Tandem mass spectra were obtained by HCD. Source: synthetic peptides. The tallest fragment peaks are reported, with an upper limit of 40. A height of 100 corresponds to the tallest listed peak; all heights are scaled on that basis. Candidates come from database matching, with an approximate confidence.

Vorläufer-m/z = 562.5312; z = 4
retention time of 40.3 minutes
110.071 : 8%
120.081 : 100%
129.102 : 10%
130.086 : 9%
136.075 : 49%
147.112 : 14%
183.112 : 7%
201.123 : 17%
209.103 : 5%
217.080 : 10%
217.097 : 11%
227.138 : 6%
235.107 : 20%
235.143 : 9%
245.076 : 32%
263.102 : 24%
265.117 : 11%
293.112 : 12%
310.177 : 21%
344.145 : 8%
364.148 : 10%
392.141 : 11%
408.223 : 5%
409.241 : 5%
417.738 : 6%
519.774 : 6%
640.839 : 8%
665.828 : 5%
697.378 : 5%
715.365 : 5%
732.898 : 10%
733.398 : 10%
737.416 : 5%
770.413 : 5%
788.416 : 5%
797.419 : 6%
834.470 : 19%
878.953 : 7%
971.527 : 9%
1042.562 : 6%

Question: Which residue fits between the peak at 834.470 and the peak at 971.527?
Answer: The residue mass of histidine (H) is 137.059, which matches the gap of 137.057.

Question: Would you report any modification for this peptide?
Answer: No reportable modification.

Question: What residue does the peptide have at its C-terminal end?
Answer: Lysine, written K.

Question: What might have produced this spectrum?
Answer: {"FDEVYEALTHAHPNLTVYK": 0.99}

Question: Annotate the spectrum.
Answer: 147.112 is y1, 310.177 is y2, 409.241 is y3, 737.416 is y6, 834.470 is y7, 417.738 is y7^2, 971.527 is y8, 1042.562 is y9, 640.839 is y11^2, 697.378 is y12^2, 732.898 is y13^2, 797.419 is y14^2, 878.953 is y15^2, 263.102 is b2, 392.141 is b3, 129.102 is y1-H2O, 130.086 is y1-NH3, 788.416 is y14-H2O^2, 235.107 is a2, 364.148 is a3, 183.112 is int. TV-H2O, 201.123 is int. TV, 209.103 is int. HA, 217.080 is int. DE-CO, 245.076 is int. DE, 265.117 is int. YE-CO, 293.112 is int. YE, 344.145 is int. DEV, 110.071 is immonium H, 120.081 is immonium F, 136.075 is immonium Y, 733.398 is y13^2 13C

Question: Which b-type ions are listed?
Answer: b2 and b3.

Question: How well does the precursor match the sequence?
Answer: The theoretical value, m/z 562.5325, yields a relative error of -2.3 ppm.